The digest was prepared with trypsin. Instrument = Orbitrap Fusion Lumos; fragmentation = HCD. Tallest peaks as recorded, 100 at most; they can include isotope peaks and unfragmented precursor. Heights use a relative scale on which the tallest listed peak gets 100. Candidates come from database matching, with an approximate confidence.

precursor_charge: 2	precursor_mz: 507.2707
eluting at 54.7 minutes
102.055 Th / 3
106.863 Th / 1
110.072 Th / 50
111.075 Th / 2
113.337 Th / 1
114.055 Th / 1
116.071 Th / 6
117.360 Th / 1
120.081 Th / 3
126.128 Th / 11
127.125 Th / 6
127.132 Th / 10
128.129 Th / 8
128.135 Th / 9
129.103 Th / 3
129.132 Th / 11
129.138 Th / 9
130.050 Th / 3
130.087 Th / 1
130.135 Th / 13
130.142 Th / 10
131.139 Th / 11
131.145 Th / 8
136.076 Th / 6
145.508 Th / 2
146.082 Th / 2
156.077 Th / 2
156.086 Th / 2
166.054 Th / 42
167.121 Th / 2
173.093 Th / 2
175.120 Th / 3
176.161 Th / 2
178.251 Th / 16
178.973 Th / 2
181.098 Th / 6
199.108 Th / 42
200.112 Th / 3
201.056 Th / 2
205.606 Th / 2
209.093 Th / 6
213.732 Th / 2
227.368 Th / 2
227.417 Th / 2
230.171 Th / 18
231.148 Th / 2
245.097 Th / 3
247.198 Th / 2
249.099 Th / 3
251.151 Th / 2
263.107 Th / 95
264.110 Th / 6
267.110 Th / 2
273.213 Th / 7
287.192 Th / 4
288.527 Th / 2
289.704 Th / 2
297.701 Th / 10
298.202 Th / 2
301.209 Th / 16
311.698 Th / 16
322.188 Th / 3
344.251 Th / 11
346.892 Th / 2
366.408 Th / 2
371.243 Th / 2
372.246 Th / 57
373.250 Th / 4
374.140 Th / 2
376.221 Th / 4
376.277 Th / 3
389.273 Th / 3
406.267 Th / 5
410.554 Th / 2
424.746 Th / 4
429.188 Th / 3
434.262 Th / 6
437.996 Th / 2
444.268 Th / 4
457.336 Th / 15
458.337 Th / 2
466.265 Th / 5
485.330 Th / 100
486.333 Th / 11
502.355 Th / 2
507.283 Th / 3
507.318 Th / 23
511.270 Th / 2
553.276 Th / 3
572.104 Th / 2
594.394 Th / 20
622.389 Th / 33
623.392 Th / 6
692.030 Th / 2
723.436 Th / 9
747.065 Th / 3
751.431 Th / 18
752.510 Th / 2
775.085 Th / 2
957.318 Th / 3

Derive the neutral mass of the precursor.
1012.527 Da, from (m/z − 1.00728) × 2.

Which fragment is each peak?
[(102.055, "imm. E"), (110.072, "imm. H"), (111.075, "imm. H iso1"), (126.128, "reporter"), (127.125, "reporter"), (127.132, "reporter"), (128.129, "reporter"), (128.135, "reporter"), (129.132, "reporter"), (129.138, "reporter"), (130.135, "reporter"), (130.142, "reporter"), (131.139, "reporter"), (131.145, "reporter"), (166.054, "y1"), (199.108, "y2-CH4SO"), (200.112, "y2-CH4SO iso1"), (230.171, "tag ion"), (245.097, "y2-H2O"), (249.099, "int(HE-H2O)"), (251.151, "int(LH)"), (263.107, "y2"), (264.110, "y2 iso1"), (267.110, "int(HE)"), (273.213, "a1"), (301.209, "b1"), (311.698, "b4++"), (322.188, "int(ALH)"), (344.251, "a2"), (372.246, "b2"), (373.250, "b2 iso1"), (374.140, "y3-H2O"), (376.221, "b5++"), (424.746, "b6++"), (457.336, "a3"), (458.337, "a3 iso1"), (485.330, "b3"), (486.333, "b3 iso1"), (594.394, "a4"), (622.389, "b4"), (623.392, "b4 iso1"), (723.436, "a5"), (751.431, "b5")]

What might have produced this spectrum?
(+229.16)-AALHEPM(+15.99)
Posterior probability: 95%